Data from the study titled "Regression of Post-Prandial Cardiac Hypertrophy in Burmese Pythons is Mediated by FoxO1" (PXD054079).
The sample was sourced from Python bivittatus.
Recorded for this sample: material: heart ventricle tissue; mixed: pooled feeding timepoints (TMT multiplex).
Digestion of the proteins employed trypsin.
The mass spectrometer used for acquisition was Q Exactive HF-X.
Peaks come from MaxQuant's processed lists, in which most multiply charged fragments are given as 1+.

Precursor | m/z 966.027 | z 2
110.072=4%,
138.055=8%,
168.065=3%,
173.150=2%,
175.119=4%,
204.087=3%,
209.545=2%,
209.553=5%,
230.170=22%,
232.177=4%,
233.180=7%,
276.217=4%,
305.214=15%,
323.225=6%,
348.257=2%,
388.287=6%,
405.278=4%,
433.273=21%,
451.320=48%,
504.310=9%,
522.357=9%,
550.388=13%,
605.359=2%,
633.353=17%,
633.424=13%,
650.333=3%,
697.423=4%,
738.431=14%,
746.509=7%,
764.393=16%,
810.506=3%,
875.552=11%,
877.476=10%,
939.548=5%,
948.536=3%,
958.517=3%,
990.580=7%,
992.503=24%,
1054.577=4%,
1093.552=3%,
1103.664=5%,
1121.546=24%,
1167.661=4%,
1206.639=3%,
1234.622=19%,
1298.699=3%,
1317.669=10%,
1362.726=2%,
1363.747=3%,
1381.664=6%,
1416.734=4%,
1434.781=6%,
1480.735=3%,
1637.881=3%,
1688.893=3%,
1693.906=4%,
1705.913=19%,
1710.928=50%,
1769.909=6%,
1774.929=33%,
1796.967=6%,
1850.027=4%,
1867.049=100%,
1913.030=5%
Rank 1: [TMTpro]-QAEMLDELM[Oxidation]VK[TMTpro]
Certainty: very strong, 99%
PTMs: a TMTpro tag on the N-terminus, oxidation on M9 and a TMTpro tag on K11
Share of listed intensity explained: 48%
Cleavages seen: 10 of 10
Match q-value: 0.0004
Taxon: Python bivittatus
Precursor neutral mass: 1930.039 Da
Residues whose order the peaks leave open: none
Assignments: 451.320 is y1 +K[TMTpro], 550.388 is y2 +V, 697.423 is y3 +M[Oxidation], 810.506 is y4 +L, 939.548 is y5 +E, 1054.577 is y6 +D, 1167.661 is y7 +L, 1298.699 is y8 +M, 433.273 is b1 +[TMTpro]-Q, 504.310 is b2 +A, 633.353 is b3 +E, 764.393 is b4 +M, 877.476 is b5 +L, 992.503 is b6 +D, 1121.546 is b7 +E, 1234.622 is b8 +L, 1381.664 is b9 +M[Oxidation], 1480.735 is b10 +V, 633.424 is y3-CH4SO, 746.509 is y4-CH4SO, 875.552 is y5-CH4SO, 990.580 is y6-CH4SO, 1103.664 is y7-CH4SO, 1363.747 is y9-CH4SO, 1434.781 is y10-CH4SO, 1317.669 is b9-CH4SO, 1416.734 is b10-CH4SO, 405.278 is a1, 605.359 is a3, 1093.552 is a7, 1206.639 is a8, 305.214 is whole tag